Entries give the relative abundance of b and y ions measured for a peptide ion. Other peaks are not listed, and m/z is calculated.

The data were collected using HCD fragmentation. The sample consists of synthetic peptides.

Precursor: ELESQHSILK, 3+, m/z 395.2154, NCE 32
(147.1128) 100 [y1]
(243.1339) 8 [b2]
(260.1969) 45 [y2]
(299.1896) 24 [y5^2]
(363.2189) 4 [y6^2]
(373.2809) 10 [y3]
(406.7349) 50 [y7^2]
(460.3130) 44 [y4]
(471.2562) 13 [y8^2]
(597.3719) 56 [y5]
(725.4304) 3 [y6]
(812.4625) 8 [y7]

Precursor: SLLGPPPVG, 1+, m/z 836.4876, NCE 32
(201.1234) 4 [b2]
(272.1605) 15 [y3]
(314.2074) 1 [b3]
(369.2133) 96 [y4]
(371.2289) 5 [b4]
(466.2660) 100 [y5]
(468.2816) 5 [b5]
(523.2875) 22 [y6]
(565.3344) 5 [b6]
(636.3715) 4 [y7]
(761.4556) 4 [b8]

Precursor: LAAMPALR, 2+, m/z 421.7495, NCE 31
(175.1190) 30 [y1]
(185.1284) 71 [b2]
(228.6501) 14 [y4^2]
(256.1656) 42 [b3]
(288.2030) 3 [y2]
(359.2401) 7 [y3]
(456.2929) 99 [y4]
(587.3334) 25 [y5]
(658.3705) 100 [y6]
(729.4076) 50 [y7]

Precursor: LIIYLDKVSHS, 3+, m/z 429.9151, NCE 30
(106.0499) 75 [y1]
(227.1754) 100 [b2]
(243.1088) 35 [y2]
(279.1557) 5 [y5^2]
(330.1408) 41 [y3]
(336.6692) 3 [y6^2]
(340.2595) 5 [b3]
(393.2112) 31 [y7^2]
(429.2092) 18 [y4]
(474.7429) 93 [y8^2]
(531.2849) 73 [y9^2]
(557.3042) 25 [y5]
(587.8270) 16 [y10^2]
(672.3311) 66 [y6]
(785.4152) 98 [y7]
(948.4785) 62 [y8]

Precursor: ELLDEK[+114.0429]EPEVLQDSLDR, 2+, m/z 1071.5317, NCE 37
(175.1190) 32 [y1]
(243.1339) 20 [b2]
(290.1459) 4 [y2]
(356.2180) 2 [b3]
(403.2299) 3 [y3]
(471.2449) 4 [b4]
(490.2620) 53 [y4]
(600.2875) 4 [b5]
(605.2889) 12 [y5]
(733.3475) 11 [y6]
(846.4316) 21 [y7]
(945.5000) 14 [y8]
(1074.5426) 6 [y9]
(1171.5953) 100 [y10]
(1300.6379) 24 [y11]
(1542.7759) 7 [y12]
(1671.8184) 2 [y13]
(1786.8453) 3 [y14]

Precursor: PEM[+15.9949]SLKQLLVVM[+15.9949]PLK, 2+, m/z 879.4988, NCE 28
(357.2496) 89 [y3]
(374.1380) 22 [b3]
(504.2850) 33 [y4]
(574.2542) 22 [b5]
(603.3535) 22 [y5]
(701.3776) 22 [b12^2]
(766.4512) 33 [y13^2]
(815.5059) 100 [y7]
(1155.6442) 22 [b10]
(1184.7435) 22 [y10]
(1254.7126) 22 [b11]
(1401.7480) 33 [b12]

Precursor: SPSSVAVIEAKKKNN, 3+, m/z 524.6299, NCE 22
(133.0608) 5 [y1]
(185.0921) 35 [b2]
(272.1241) 5 [b3]
(351.7165) 5 [y6^2]
(359.1561) 3 [b4]
(458.2245) 4 [b5]
(472.7798) 3 [y8^2]
(503.2936) 1 [y4]
(522.3140) 6 [y9^2]
(557.8326) 30 [y10^2]
(607.3668) 16 [y11^2]
(628.3301) 2 [b7]
(650.8828) 23 [y12^2]
(694.3988) 100 [y13^2]
(702.4257) 1 [y6]
(742.9252) 8 [y14^2]
(831.4683) 1 [y7]

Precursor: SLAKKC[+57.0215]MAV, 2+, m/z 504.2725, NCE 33
(118.0863) 23 [y1]
(189.1234) 33 [y2]
(201.1234) 100 [b2]
(272.1605) 14 [b3]
(320.1638) 2 [y3]
(344.6942) 5 [b6^2]
(368.6959) 8 [y6^2]
(400.2554) 2 [b4]
(404.2144) 52 [y7^2]
(410.2144) 6 [b7^2]
(445.7330) 11 [b8^2]
(460.7564) 23 [y8^2]
(480.1945) 8 [y4]
(608.2895) 40 [y5]
(688.3810) 11 [b6]
(736.3844) 40 [y6]
(807.4216) 100 [y7]
(819.4216) 16 [b7]
(890.4587) 9 [b8]
(920.5056) 1 [y8]

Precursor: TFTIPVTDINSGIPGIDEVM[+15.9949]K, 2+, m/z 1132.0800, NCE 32
(249.1234) 38 [b2]
(294.1482) 9 [y2]
(350.1711) 47 [b3]
(393.2166) 4 [y3]
(463.2551) 3 [b4]
(522.2592) 7 [y4]
(637.2861) 9 [y5]
(750.3702) 2 [y6]
(807.3917) 3 [y7]
(852.4296) 1 [y16^2]
(900.9561) 6 [y17^2]
(904.4445) 100 [y8]
(1017.5285) 3 [y9]
(1074.5499) 8 [y10]
(1161.5820) 6 [y11]
(1275.6249) 9 [y12]
(1388.7090) 4 [y13]
(1503.7360) 3 [y14]
(1604.7836) 6 [y15]
(1800.9048) 14 [y17]

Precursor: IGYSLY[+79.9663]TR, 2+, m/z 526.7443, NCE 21
(171.1128) 22 [b2]
(175.1190) 2 [y1]
(276.1666) 7 [y2]
(334.1761) 25 [b3]
(360.1598) 2 [y5^2]
(421.2082) 14 [b4]
(441.6915) 86 [y6^2]
(470.2022) 9 [y7^2]
(519.1963) 45 [y3]
(534.2922) 7 [b5]
(632.2803) 42 [y4]
(719.3124) 100 [y5]
(777.3219) 2 [b6]
(882.3757) 35 [y6]
(939.3972) 78 [y7]

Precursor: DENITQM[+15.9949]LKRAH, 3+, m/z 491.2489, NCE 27
(156.0768) 11 [y1]
(227.1139) 2 [y2]
(245.0768) 38 [b2]
(359.1198) 19 [b3]
(383.2150) 4 [y3]
(386.2184) 3 [y6^2]
(450.2476) 12 [y7^2]
(472.2038) 2 [b4]
(500.7715) 89 [y8^2]
(511.3099) 2 [y4]
(557.3135) 39 [y9^2]
(614.3350) 100 [y10^2]
(624.3940) 2 [y5]
(678.8563) 1 [y11^2]
(771.4294) 2 [y6]
(1000.5356) 1 [y8]

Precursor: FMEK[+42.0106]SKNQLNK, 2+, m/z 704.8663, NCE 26
(147.1128) 39 [y1]
(261.1557) 75 [y2]
(279.1162) 54 [b2]
(374.2398) 9 [y3]
(408.1588) 13 [b3]
(501.2906) 29 [y8^2]
(565.8118) 100 [y9^2]
(574.7921) 12 [b9^2]
(578.2643) 17 [b4]
(616.3413) 15 [y5]
(631.3321) 79 [y10^2]
(744.4363) 35 [y6]
(831.4683) 64 [y7]
(907.4342) 11 [b7]
(1001.5738) 59 [y8]
(1035.4928) 27 [b8]
(1130.6165) 93 [y9]
(1148.5769) 63 [b9]
(1262.6198) 30 [b10]